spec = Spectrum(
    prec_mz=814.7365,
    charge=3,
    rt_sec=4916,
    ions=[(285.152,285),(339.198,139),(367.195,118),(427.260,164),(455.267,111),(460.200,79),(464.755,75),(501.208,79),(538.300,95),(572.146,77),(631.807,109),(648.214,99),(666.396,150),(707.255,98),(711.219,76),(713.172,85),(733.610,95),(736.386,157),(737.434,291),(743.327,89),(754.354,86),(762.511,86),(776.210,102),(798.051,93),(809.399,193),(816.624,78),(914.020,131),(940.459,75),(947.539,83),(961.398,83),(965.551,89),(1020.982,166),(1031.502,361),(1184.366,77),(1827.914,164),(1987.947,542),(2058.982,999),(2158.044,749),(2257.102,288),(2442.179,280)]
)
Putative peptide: GQVVAC[Carbamidomethyl]EIDDEYVNIAKPFFK (prob. 90%)
Modified residues: carbamidomethylation on C6 | Formula: C111H168N26O34S | Precursor mass error: -2.5 ppm | Measured neutral mass: 2441.188 Da | Order not fixed by the main ion series: G1-Q2, E7-I15, P18-K21
Fragment matches:
285.152  b3
367.195  b4-NH3
455.267  b5
538.300  y4
666.396  y5
737.434  y6
947.539  y8-NH3
1020.982  y17-H2O^2
1827.914  y15
1987.947  y16
2058.982  y17
2158.044  y18
2257.102  y19

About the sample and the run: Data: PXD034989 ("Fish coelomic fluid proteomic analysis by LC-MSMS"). The study characterises the proteome of rainbow trout coelomic fluid and looks for proteins that explain why salmonid eggs stay viable after ovulation. Coelomic fluid from three salmonid species was compared with ovarian fluid from non-salmonid fishes. Rainbow trout coelomic fluid was also fractionated by gel filtration and anion exchange, and the fractions that preserved egg viability were analysed. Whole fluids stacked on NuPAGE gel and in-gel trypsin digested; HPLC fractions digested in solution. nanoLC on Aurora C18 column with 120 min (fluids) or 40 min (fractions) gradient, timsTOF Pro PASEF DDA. Proteins were digested with trypsin. Acquisition was done on timsTOF Pro.